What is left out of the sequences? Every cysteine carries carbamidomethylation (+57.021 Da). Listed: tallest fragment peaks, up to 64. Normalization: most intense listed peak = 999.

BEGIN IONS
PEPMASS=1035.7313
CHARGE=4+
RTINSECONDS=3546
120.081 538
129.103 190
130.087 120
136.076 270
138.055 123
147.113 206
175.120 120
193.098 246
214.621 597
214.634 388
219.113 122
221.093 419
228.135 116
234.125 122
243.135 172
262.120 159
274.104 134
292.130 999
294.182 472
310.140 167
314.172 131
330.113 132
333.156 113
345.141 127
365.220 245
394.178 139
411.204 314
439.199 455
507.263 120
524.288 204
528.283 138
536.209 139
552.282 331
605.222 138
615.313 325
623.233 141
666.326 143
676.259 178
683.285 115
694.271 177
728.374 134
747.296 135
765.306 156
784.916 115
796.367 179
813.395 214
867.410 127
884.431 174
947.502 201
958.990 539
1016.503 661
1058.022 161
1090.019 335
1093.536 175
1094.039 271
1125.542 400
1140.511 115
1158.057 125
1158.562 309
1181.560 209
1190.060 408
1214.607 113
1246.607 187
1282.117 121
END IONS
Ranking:
* GYAFINFASFDASDAAIEAM(+15.99)N(+0.98)GQYLCNRPITVSYAFK [secure]
Chemical formula: C187H271N45O58S2
Bonds covered: 21 of 36
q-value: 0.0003
Measured neutral mass: 4138.896 Da
Peak annotations: 120.08: Imm-F; 129.10: y1-H2O; 130.09: y1-NH3; 136.08: Imm-Y; 147.11: y1; 193.10: a2; 219.11: AF internal; 221.09: b2; 228.14: IN internal; 234.13: NF-CO internal; 243.14: IE internal; 262.12: NF internal; 274.10: DAS internal; 292.13: b3; 294.18: y2; 314.17: AIE internal; 333.16: NFA internal; 345.14: ASDA internal; 365.22: y3; 411.20: a4; 439.20: b4; 524.29: a5; 528.28: y4; 552.28: b5; 615.31: y5; 666.33: b6; 728.37: y12++; 784.92: y13++; 796.37: b7-NH3; 813.40: b7; 867.41: b8-NH3; 884.43: b8; 958.99: y16++; 1016.50: y17++; 1058.02: y18-CH4SO++; 1090.02: y18++; 1093.54: y19-CH4SO++; 1094.04: y19-CH4SO++ M+1; 1125.54: y19++; 1158.06: y20-CH4SO++; 1158.56: y20-CH4SO++ M+1; 1190.06: y20++; 1214.61: y21-CH4SO++; 1246.61: y21++; 1282.12: y22++

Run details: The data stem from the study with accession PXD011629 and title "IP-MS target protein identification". Sample details: material: SDS-PAGE gel band of immunoprecipitate; treatment: immunoprecipitation with monoclonal antibody; extract: antibody pull-down, in-gel digest. The protease here was trypsin. Precursors were fragmented using HCD.